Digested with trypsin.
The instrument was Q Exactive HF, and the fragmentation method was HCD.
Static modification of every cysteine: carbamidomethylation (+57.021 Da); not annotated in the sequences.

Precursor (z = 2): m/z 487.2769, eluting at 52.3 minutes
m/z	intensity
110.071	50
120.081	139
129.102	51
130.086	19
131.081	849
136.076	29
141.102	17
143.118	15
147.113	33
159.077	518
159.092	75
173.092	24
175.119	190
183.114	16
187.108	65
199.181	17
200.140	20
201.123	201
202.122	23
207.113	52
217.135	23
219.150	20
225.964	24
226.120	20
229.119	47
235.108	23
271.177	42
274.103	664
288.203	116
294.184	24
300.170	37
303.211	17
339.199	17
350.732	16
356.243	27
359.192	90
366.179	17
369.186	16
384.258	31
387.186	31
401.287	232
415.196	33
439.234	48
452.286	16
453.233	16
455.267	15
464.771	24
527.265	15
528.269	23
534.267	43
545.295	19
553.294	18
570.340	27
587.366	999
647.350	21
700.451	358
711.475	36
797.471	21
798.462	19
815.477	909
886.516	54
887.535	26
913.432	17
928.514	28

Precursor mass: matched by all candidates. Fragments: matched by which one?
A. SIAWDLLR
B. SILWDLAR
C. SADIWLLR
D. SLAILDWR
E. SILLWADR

Option C. Number of matched b and y ions: 5 for A, 3 for B, 12 for C, 3 for D and 3 for E.

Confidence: secure, 99%
Peaks accounted for:
y1 175.119
y2 288.203
y3 401.287
y4 587.366
y4²⁺ 294.184
y5 700.451
y5²⁺ 350.732
y6 815.477
y7 886.516
b2 159.077
b3 274.103
b4 387.186
y2-NH3 271.177
y3-NH3 384.258
y4-NH3 570.340
y6-H2O 797.471
a2 131.081
a4 359.192
int(DI-CO) 201.123
int(DI) 229.119
int(IW) 300.170
int(DIW) 415.196
imm. W 159.092